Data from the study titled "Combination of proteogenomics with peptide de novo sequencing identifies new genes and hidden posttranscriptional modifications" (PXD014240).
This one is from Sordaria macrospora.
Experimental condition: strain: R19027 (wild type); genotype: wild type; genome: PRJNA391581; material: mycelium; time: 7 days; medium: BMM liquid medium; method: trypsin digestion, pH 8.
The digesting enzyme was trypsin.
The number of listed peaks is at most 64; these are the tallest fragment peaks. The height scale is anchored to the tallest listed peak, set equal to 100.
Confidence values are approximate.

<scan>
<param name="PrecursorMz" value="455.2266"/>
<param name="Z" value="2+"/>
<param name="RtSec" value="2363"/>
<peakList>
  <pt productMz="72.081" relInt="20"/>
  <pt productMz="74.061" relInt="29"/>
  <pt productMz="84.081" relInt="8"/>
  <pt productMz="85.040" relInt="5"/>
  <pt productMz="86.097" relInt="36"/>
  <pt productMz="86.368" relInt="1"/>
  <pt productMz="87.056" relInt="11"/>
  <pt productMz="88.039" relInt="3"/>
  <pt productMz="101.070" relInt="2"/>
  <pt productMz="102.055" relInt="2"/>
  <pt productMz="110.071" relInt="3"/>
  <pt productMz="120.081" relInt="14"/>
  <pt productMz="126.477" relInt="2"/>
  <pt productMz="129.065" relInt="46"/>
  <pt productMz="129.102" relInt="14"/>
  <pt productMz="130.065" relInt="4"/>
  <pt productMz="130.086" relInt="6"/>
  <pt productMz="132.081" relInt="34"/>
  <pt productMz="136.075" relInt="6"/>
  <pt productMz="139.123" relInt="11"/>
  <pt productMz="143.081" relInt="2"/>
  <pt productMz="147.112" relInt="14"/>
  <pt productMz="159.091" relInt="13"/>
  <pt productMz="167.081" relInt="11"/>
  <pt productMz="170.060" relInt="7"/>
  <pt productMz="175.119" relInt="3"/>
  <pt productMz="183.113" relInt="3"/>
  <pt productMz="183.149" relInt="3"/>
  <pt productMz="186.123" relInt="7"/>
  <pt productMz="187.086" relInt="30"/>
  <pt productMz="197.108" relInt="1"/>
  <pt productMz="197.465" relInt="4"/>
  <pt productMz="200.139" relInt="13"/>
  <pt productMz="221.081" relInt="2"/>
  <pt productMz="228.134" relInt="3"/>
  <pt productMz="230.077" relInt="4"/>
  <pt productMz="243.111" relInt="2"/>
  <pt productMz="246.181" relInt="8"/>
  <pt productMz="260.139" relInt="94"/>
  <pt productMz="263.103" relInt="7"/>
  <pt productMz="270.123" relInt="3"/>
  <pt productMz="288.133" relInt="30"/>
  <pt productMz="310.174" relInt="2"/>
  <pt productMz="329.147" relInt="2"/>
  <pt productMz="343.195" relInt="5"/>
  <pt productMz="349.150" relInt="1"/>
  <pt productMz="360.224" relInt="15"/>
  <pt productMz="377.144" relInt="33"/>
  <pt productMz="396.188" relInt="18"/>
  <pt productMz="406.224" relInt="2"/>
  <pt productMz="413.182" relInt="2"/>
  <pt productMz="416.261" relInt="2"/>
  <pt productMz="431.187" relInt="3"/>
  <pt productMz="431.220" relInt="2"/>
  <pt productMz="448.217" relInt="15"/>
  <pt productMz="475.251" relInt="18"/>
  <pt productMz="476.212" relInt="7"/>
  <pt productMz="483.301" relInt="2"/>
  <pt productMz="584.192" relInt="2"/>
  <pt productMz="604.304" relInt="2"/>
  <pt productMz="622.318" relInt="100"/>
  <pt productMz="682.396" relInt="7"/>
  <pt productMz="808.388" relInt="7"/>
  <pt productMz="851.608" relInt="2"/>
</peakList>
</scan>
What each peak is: y1 (147.112) | y2 (246.181) | y3 (360.224) | y4 (475.251) | y5 (622.318) | b2 (288.133) | y1-H2O (129.102) | y1-NH3 (130.086) | y3-NH3 (343.195) | y5-H2O (604.304) | y6-NH3++ (396.188) | b2-H2O (270.123) | a1 (74.061) | a2 (260.139) | internal DN (230.077) | internal FD (263.103) | internal DNV (329.147) | internal FDN (377.144) | internal FDNV (476.212) | imm. V (72.081) | imm. K-NH3 (84.081) | imm. N (87.056) | imm. D (88.039) | imm. F (120.081) | imm. W (159.091)
Candidates, best first:
- TWFDNVK (99%)
PTMs: none
Chemical formula: C43H60N10O12
Calculated mass: 908.4392 Da
Mass error: -0.6 ppm
Share of listed intensity explained: 62%
Bond coverage: 5 of 6
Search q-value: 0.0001
Taxon: Sordaria macrospora
Order not fixed by the main ion series: T1-W2